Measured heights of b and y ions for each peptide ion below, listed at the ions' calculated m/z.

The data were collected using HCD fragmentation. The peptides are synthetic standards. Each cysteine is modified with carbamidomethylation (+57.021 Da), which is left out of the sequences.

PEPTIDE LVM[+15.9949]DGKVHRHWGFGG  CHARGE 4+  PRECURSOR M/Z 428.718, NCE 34
133.061	999	y2
213.160	321	b2
280.129	184	y3
337.151	28	y4
360.195	206	b3
380.207	57	b7^2+
397.213	58	b10^3+
413.216	38	y11^3+
448.737	25	b8^2+
459.240	170	b11^3+
477.228	171	y8^2+
478.247	68	b12^3+
500.570	63	y13^3+
523.230	66	y5
526.762	95	y9^2+
527.270	53	b13^3+
533.593	66	y14^3+
546.277	38	b14^3+
590.810	65	y10^2+
595.317	31	b10^2+
619.320	409	y11^2+
676.834	493	y12^2+
688.356	128	b11^2+
716.867	81	b12^2+
750.352	281	y13^2+
816.390	119	y7
953.449	198	y8
1052.517	77	y9
1237.634	36	y11

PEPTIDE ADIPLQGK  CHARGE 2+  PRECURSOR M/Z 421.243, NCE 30
147.113	97	y1
187.071	127	b2
204.134	65	y2
271.668	181	y5^2+
300.155	27	b3
328.211	39	y6^2+
332.193	167	y3
445.277	89	y4
542.330	999	y5
655.414	89	y6
770.441	27	y7

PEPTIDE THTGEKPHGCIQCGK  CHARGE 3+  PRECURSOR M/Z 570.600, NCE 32
147.113	84	y1
204.134	109	y2
239.114	999	b2
340.162	96	b3
364.165	128	y3
528.739	79	y9^2+
553.246	56	b10^2+
605.308	46	y5
609.788	52	b11^2+
657.308	40	y11^2+
685.819	300	y12^2+
736.343	972	y13^2+
822.360	256	y7
959.419	55	y8
1056.471	236	y9